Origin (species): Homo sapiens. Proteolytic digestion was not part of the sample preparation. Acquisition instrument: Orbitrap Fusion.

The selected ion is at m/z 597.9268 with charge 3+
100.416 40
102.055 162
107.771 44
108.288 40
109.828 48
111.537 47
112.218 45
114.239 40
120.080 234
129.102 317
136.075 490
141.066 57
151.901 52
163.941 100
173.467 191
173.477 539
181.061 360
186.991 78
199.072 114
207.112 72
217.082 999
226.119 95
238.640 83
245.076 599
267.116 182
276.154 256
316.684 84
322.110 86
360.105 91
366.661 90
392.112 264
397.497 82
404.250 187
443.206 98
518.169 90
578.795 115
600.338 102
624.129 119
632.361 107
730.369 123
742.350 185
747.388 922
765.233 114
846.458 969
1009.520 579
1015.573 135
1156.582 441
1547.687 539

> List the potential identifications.
DEDEM[Oxidation]FYVDLDKKE, 99%

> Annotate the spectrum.
y2 276.154
y3 404.250
y5 632.361
y5 2+ 316.684
y6 747.388
y7 846.458
y8 1009.520
y9 1156.582
y9 2+ 578.795
y12 1547.687
b2 245.076
b3 360.105
y6-NH3 730.369
b6-H2O 765.233
a2 217.082
int. DEM[Oxidation] 392.112
immonium E 102.055
immonium F 120.080
immonium Y 136.075

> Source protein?
HLA class II histocompatibility antigen, DP alpha 1 chain (HLA-DPA1, P20036), residues 58 to 71.

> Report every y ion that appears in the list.
y2, y3, y5, y6, y7, y8, y9 and y12.